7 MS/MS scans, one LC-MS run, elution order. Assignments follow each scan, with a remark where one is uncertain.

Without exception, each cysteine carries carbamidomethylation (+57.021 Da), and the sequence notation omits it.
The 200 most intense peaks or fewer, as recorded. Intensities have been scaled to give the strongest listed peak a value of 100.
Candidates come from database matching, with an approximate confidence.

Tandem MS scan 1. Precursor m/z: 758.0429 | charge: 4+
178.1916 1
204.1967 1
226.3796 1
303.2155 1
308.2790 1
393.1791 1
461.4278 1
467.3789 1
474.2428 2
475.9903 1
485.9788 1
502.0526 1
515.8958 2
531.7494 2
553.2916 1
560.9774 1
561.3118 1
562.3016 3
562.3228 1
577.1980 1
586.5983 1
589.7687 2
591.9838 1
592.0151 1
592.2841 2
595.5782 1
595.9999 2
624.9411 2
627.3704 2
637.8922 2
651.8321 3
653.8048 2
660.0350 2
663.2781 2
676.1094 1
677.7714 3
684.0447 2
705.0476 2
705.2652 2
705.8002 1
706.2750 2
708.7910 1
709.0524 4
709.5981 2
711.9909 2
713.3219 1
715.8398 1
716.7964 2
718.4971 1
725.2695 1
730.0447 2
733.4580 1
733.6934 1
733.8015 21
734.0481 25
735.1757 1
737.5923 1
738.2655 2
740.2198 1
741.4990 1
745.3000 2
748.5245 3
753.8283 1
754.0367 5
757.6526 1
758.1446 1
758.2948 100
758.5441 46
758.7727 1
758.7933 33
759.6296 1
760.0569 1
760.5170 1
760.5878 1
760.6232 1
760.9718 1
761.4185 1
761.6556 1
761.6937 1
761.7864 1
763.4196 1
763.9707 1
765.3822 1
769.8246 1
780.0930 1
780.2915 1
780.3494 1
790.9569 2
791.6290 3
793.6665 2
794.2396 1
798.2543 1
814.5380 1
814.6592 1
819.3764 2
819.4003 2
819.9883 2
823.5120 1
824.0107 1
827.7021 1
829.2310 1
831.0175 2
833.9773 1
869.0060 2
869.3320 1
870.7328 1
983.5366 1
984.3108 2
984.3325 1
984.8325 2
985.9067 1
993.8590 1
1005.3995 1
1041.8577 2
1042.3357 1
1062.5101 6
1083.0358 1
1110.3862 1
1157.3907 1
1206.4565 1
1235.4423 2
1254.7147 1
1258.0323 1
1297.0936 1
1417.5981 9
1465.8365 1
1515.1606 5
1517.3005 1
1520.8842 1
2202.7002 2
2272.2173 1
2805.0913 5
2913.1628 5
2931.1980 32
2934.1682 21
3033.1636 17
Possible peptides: {"RPSPPEPWDEEDGASCST(ph)FFGS(ph)EER": "very low", "RPSPPEPWDEEDGASCS(ph)TFFGS(ph)EER": "very low", "RPSPPEPWDEEDGAS(ph)CSTFFGS(ph)EER": "very low"}
Labelled peaks for the leading candidate: y16++ 984.3325; y17++ +D 1041.8577; b8++ 474.2428; b9+ +D 1062.5101; b9++ 531.7494; b12-H2O+ 1417.5981; b21-H2O++ 1206.4565; y16++ isotope 984.8325

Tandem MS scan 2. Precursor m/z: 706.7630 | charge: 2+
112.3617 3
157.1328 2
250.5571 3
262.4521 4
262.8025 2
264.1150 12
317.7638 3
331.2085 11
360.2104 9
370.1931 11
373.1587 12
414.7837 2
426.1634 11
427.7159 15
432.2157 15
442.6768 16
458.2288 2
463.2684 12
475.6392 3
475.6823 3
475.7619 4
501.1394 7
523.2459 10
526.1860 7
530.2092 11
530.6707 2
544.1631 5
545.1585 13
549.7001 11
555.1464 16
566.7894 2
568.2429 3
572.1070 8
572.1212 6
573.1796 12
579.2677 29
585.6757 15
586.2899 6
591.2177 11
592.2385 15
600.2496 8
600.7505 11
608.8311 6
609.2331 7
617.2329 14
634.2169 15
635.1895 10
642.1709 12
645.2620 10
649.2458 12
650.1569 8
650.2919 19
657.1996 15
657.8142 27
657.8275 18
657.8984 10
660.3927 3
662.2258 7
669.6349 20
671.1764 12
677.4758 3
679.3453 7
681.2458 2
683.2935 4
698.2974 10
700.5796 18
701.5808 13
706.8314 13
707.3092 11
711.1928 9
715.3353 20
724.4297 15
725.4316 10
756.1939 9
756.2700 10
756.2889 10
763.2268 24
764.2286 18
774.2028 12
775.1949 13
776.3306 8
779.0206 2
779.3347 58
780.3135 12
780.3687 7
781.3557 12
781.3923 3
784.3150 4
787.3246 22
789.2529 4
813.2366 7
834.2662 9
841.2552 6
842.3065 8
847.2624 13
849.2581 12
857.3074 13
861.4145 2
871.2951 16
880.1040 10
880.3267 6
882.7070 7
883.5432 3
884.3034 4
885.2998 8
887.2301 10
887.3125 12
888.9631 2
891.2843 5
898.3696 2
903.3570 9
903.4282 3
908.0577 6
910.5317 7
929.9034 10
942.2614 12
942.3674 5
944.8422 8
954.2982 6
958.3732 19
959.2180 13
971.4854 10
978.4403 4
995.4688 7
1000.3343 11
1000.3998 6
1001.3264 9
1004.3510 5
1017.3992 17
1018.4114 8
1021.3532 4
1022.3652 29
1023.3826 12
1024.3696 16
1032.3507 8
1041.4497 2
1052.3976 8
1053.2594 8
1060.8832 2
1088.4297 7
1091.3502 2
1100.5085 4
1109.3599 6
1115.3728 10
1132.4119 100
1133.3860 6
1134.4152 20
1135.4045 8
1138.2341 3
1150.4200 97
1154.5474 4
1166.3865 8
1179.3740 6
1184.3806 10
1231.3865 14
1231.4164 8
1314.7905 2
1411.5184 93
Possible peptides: {"DFQY(ph)EAM(ox)QER": "high"}
Labelled peaks: y3+ +QER 432.2157; y5+ +AM(ox) 650.2919; y6+ +E 779.3347; y7+ +Y(ph) 1022.3652; y8+ +Q 1150.4200; y9++ +F 649.2458; b5+ 763.2268; b6+ +A 834.2662; b8+ +M(ox)Q 1109.3599; y5-CH4SO+ 586.2899; y6-CH4SO+ 715.3353; y7-H2O+ 1004.3510; y8-H2O+ 1132.4119; y8-NH3+ 1133.3860; b8-H2O+ 1091.3502; QY(ph)E internal 501.1394; b5+ isotope 764.2286

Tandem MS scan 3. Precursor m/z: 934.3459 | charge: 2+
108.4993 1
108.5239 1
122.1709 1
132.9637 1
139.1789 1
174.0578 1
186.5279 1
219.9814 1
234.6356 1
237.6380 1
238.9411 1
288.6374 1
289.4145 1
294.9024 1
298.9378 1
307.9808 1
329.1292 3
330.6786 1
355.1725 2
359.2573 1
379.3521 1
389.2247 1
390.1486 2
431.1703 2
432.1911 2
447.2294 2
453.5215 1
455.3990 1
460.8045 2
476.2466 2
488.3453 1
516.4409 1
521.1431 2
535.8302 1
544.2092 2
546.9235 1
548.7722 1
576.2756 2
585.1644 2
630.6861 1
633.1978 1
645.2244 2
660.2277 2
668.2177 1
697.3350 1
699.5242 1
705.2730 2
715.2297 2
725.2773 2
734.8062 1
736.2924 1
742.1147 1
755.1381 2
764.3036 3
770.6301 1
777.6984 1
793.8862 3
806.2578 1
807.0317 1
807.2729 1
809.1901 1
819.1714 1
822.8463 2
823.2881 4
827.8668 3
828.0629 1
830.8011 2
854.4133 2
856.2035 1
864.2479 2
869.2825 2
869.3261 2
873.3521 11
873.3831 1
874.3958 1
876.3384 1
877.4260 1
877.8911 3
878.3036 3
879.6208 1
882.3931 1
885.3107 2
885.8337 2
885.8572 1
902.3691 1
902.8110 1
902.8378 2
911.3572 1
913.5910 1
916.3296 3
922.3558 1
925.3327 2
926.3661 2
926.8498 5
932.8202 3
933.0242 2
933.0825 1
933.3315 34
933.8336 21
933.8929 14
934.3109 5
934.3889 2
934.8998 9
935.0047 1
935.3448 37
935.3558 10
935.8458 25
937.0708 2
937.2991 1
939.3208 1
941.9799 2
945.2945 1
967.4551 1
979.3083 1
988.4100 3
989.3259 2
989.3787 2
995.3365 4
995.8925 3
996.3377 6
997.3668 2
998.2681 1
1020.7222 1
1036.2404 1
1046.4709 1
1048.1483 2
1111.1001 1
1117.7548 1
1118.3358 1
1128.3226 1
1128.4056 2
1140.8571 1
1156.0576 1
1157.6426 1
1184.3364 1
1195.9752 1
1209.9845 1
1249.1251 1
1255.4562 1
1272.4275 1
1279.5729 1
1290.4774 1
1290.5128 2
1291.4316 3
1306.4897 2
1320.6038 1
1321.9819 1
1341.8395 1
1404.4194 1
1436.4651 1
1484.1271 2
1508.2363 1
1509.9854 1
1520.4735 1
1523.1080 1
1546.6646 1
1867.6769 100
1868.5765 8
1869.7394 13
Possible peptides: {"MGGGGAMNM(ox)GDPY(ph)GSGGQK": "fairly high"}
Labelled peaks: y5+ 476.2466; y8+ +PY(ph)G 873.3521; b6+ 431.1703; b9+ +MNM(ox) 823.2881; b11+ +GD 995.3365; y12-NH3++ 645.2244; b9-NH3+ 806.2578; prec-H2O++ 925.3327; prec+ 1867.6769

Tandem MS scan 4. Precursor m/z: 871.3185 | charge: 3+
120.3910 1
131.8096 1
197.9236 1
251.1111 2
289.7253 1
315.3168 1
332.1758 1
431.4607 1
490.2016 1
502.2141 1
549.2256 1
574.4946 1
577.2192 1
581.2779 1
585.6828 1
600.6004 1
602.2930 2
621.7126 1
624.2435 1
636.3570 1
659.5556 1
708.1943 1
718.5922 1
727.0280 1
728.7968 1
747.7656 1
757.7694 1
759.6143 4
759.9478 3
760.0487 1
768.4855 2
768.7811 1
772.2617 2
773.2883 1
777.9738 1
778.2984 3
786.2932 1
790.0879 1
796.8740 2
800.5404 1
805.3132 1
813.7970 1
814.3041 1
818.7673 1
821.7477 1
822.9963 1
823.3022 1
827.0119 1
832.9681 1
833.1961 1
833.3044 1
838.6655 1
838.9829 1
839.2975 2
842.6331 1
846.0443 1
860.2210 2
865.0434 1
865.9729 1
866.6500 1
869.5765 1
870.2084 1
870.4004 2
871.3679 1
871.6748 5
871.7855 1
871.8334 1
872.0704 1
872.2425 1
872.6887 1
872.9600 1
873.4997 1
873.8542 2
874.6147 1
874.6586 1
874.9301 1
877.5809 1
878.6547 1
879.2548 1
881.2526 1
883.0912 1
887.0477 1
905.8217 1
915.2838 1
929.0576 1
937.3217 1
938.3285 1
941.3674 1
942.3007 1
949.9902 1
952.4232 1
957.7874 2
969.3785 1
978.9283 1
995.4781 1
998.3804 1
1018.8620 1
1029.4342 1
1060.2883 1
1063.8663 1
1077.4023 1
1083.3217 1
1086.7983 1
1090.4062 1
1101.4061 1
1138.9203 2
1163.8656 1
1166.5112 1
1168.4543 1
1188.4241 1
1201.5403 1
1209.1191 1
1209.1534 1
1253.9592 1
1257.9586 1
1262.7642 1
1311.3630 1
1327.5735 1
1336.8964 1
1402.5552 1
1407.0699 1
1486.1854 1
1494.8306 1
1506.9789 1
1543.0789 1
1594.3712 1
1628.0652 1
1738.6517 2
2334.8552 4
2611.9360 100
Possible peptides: {"DYGPGSY(ph)GGMDRDYGHGS(ph)YGGQR": "very low", "DYGPGSY(ph)GGMDRDYGHGSY(ph)GGQR": "very low", "DYGPGSYGGMDRDY(ph)GHGS(ph)YGGQR": "very low"}
Labelled peaks for the leading candidate: y8+ 941.3674; y9+ +G 998.3804; y19++ 1090.4062; y20++ +P 1138.9203; y20+++ 759.6143; b5+ 490.2016; b6+ +S 577.2192; y7-H2O+ 786.2932; y17-H3PO4++ 969.3785; prec-H3PO4+++ 838.6655; prec+ 2611.9360; y20+++ isotope 759.9478

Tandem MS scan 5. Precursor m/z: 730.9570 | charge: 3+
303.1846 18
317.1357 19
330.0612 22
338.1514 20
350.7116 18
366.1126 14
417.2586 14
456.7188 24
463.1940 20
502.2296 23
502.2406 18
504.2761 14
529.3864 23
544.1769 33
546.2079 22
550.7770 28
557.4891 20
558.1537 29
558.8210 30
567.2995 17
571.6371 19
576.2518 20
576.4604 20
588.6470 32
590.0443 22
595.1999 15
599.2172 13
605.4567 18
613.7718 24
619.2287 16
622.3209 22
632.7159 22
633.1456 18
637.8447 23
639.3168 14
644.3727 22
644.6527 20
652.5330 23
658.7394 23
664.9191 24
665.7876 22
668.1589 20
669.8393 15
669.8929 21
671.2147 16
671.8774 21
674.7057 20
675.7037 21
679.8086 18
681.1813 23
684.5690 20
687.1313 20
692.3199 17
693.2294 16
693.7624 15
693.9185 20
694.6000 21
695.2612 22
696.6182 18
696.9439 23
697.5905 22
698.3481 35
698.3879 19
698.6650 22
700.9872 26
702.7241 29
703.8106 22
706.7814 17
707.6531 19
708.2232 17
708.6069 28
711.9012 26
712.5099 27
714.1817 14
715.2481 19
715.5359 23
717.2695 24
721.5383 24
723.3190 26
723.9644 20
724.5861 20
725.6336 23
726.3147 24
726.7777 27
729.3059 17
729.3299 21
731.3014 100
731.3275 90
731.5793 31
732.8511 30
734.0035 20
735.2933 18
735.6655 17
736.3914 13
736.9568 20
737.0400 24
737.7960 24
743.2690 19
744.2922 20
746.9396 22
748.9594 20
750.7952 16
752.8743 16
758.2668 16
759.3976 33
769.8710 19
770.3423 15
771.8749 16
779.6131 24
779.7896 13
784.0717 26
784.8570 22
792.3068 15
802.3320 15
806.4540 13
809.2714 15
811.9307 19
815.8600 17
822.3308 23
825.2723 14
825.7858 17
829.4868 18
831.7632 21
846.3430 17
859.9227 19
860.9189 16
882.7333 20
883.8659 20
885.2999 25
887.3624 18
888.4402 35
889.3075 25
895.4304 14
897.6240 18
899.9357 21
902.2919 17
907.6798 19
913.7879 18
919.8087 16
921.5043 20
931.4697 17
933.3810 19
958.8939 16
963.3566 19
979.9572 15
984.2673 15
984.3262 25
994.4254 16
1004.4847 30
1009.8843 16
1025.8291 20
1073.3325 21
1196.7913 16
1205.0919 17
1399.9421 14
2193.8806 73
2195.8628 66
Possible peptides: {"KTSS(ph)DDESEEDEDDLLQR": "very low", "KTS(ph)SDDESEEDEDDLLQR": "very low", "KT(ph)SSDDESEEDEDDLLQR": "very low", "KTSSDDES(ph)EEDEDDLLQR": "very low"}
Labelled peaks for the leading candidate: y5+ 644.3727; y6+ +D 759.3976; y7+ +E 888.4402; y8++ +D 502.2406; b14++ 831.7632; y11-H2O++ 665.7876; b7-H2O+ 825.2723; b12-NH3++ 708.2232

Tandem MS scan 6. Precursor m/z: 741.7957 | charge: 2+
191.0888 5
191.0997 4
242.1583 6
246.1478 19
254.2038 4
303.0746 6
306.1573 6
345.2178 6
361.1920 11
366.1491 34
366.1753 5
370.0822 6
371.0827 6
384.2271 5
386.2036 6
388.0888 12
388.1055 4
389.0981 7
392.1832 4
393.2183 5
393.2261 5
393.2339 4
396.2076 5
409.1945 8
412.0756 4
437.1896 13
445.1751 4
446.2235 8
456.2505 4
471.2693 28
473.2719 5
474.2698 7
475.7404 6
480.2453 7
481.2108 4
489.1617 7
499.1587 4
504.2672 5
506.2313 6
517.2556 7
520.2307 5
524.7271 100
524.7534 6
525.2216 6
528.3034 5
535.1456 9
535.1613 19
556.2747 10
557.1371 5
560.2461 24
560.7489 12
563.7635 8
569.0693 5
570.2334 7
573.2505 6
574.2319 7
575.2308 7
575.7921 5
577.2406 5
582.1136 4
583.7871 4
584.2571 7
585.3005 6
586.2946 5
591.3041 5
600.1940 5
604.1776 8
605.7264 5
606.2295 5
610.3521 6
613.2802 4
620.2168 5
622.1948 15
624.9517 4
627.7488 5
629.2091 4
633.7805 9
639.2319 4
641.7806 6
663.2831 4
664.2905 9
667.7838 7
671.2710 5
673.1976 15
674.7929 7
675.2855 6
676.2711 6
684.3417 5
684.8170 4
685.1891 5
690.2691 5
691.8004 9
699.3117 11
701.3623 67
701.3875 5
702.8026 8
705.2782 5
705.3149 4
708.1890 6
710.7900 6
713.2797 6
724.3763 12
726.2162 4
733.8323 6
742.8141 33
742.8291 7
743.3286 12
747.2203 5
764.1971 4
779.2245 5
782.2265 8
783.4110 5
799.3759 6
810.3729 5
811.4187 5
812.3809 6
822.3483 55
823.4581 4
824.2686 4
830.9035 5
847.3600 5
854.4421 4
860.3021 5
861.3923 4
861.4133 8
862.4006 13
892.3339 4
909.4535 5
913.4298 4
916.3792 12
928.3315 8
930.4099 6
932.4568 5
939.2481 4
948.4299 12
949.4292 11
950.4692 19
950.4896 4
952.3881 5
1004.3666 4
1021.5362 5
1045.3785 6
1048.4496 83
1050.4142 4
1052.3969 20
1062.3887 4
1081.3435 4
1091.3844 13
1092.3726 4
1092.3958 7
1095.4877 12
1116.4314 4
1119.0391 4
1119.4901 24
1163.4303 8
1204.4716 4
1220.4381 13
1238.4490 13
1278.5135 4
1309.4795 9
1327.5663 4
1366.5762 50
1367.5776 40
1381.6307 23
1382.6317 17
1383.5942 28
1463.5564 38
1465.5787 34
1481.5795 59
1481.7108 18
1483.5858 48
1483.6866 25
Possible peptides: {"GSY(ph)FSCPMAGTPK": "fairly high"}
Labelled peaks: y3+ +TPK 345.2178; y5+ +AG 473.2719; y7+ +PM 701.3623; y8+ +C 861.3923; y9+ +S 948.4299; y10+ +F 1095.4877; y12++ +SY(ph) 713.2797; b3+ +GSY(ph) 388.0888; b4+ +F 535.1613; b5+ +S 622.1948; b6+ +C 782.2265; b9+ +PMA 1081.3435; y4-H2O+ 384.2271; y5-NH3+ 456.2505; y6-H2O+ 586.2946; y7-NH3+ 684.3417; y9-H2O+ 930.4099; b3-H2O+ 370.0822; b5-H2O+ 604.1776; y9+ isotope 949.4292

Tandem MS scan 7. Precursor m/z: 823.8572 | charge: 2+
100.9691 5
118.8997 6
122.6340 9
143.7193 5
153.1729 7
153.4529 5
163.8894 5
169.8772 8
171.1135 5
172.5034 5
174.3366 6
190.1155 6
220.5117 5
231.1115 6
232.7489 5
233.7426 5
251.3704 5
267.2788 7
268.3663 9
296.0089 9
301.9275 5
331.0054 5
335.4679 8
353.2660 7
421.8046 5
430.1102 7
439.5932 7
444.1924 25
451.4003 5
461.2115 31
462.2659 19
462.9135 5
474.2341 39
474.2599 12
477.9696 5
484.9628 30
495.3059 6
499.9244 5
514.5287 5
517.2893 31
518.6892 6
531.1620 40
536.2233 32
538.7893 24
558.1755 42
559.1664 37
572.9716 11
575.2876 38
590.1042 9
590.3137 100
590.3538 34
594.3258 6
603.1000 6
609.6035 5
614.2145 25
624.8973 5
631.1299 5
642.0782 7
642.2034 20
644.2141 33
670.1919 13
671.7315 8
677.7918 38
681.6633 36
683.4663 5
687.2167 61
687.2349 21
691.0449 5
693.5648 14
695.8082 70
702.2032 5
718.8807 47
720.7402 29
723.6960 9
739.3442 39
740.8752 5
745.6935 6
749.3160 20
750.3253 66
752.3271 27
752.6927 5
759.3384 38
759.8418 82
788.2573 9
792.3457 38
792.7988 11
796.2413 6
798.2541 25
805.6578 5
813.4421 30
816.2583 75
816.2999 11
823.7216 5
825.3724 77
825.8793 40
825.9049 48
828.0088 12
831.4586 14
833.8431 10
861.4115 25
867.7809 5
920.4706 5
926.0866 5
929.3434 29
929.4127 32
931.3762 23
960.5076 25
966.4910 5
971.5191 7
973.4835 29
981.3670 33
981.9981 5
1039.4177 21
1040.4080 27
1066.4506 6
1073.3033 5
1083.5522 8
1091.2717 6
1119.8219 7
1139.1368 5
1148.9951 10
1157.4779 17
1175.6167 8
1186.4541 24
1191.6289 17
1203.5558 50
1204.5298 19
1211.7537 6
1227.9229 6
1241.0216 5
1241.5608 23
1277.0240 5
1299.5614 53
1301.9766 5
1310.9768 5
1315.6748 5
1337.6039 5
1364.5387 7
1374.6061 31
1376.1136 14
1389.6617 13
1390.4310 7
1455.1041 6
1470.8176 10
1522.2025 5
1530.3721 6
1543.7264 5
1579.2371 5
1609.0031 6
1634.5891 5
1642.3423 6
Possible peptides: {"(ac)-SQWY(ph)ELQQLDSK": "high"}
Labelled peaks: y5+ 590.3137; y7+ +LQ 831.4586; y8+ +E 960.5076; y11++ +QWY(ph) 759.3384; b3+ +(ac)-SQW 444.1924; b4+ +Y(ph) 687.2167; b5+ +E 816.2583; b6+ +L 929.3434; y7-H2O+ 813.4421; y11-H2O++ 750.3253; b4-NH3+ 670.1919; b5-H2O+ 798.2541; QWY(ph) internal 558.1755

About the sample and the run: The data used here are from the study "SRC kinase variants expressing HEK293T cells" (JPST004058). Organism(s): Homo sapiens. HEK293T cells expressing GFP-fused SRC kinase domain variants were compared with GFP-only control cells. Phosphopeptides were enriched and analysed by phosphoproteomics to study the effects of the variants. Recorded for this sample: strain: HEK293T; material: cell lysate; extract: TiO2 phosphopeptide enrichment. Cleaved with trypsin.